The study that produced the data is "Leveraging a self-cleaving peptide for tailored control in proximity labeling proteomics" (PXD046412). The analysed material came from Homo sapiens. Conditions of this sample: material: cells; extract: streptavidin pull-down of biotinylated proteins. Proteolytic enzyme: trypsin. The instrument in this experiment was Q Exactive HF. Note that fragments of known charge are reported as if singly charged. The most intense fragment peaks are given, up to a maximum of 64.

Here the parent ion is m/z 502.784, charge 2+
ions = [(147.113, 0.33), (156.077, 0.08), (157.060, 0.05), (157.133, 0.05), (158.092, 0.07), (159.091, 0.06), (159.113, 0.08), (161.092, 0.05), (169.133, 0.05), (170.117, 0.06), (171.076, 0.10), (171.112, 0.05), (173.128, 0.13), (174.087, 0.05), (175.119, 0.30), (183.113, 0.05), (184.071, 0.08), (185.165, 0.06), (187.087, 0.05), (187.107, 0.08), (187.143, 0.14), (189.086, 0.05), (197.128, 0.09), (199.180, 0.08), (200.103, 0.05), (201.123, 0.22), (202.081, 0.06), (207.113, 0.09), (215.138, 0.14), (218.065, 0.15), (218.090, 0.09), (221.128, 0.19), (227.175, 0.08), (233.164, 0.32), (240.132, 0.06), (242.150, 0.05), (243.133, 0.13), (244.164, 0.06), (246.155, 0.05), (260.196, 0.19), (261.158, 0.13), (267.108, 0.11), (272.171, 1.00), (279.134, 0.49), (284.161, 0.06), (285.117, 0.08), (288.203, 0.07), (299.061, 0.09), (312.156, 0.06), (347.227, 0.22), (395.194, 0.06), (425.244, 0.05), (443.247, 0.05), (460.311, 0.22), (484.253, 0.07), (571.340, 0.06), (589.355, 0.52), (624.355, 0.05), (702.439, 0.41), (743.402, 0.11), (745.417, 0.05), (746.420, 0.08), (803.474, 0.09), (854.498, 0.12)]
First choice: GGSTLELSLK (99%)
Modified residues: none
Molecular formula: C43H77N11O16
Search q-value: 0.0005
Protein match: Unconventional myosin-XVB (MYO15B, Q96JP2)
Taxon: Homo sapiens
Order not shown by the fragments: G1-S3
Identified fragments: 147.113 [y1]; 260.196 [y2]; 347.227 [y3]; 460.311 [y4]; 589.355 [y5]; 702.439 [y6]; 803.474 [y7]; 202.081 [b3]; 571.340 [y5-H2O]; 184.071 [b3-H2O]; 285.117 [b4-H2O]; 174.087 [a3]; 443.247 [int LELS]